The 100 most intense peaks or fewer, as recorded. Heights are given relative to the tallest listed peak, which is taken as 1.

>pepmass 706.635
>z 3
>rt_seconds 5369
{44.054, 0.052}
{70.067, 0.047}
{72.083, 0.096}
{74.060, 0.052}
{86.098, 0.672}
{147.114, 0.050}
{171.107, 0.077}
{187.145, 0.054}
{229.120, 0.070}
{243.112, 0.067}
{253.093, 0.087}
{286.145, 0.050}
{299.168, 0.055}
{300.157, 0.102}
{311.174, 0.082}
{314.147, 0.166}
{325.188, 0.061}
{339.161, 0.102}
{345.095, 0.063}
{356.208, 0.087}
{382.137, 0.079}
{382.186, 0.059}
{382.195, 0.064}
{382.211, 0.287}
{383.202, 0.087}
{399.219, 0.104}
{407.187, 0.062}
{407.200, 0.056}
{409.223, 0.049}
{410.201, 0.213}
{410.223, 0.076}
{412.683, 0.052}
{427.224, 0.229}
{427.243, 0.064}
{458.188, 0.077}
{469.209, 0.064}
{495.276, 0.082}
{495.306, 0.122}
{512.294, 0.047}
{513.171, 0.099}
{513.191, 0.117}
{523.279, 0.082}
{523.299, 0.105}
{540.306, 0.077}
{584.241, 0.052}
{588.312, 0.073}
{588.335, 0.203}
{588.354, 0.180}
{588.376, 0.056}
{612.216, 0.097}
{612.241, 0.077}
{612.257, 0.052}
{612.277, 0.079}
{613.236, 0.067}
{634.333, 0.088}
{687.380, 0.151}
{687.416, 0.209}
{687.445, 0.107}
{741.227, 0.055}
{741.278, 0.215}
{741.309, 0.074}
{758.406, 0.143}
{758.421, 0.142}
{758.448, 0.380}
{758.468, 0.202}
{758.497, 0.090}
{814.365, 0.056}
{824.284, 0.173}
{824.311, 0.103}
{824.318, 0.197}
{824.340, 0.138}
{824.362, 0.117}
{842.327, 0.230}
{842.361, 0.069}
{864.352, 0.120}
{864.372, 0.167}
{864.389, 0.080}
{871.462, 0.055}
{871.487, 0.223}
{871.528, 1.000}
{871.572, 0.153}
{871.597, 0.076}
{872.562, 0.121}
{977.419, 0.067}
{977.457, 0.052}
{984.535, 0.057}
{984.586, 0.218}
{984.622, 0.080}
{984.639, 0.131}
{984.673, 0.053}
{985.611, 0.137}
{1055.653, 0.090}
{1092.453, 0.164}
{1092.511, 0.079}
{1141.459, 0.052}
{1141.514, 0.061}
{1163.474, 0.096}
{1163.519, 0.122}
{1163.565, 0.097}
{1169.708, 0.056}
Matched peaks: 147.114 = y1+ +K | 74.060 = y1++ | 407.200 = y3+ +ME | 634.333 = y5+ +NL | 864.372 = y7+ +DD | 977.457 = y8+ +I | 1092.511 = y9+ +D | 1163.519 = y10+ +A | 253.093 = b2+ +HD | 382.137 = b3+ +E | 513.171 = b4+ +M | 612.241 = b5+ +V | 741.278 = b6+ +E | 842.327 = b7+ +T | 1141.459 = b10+ +LAD | 824.318 = b7-H2O+ | 469.209 = b8-H2O++ | 977.419 = b17-H2O++ | 584.241 = a5+ | 300.157 = internal LAD | 458.188 = internal IDDN | 72.083 = V immonium | 86.098 = L/I immonium
ID: HDEMVETLADIDDNLMEK, probability 99%
Chemical formula: C87H140N22O35S2
Calculated mass: 2116.9293 Da
Bonds covered: 13 of 17
Protein match: Elongation factor G (fusA, A5VLK8)
Protein positions: 214-231
Protein's organism: Limosilactobacillus reuteri
Residues whose order the peaks leave open: H1-D2, N14-L15, M16-E17

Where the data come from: The study characterizes membrane vesicles shed by Lactobacillus species and compares the protein content of purified vesicles with that of the producing cell pellets. Vesicles and pellets were harvested at 60 h from anaerobic MRS cultures in biological triplicate and analysed by shotgun proteomics. The sample: organism: Lactobacillus reuteri; strain: ATCC 23272; material: cell pellet; time: 60 h growth; medium: MRS broth, anaerobic. Cleavage enzyme: trypsin. Spectra were acquired on TripleTOF 5600.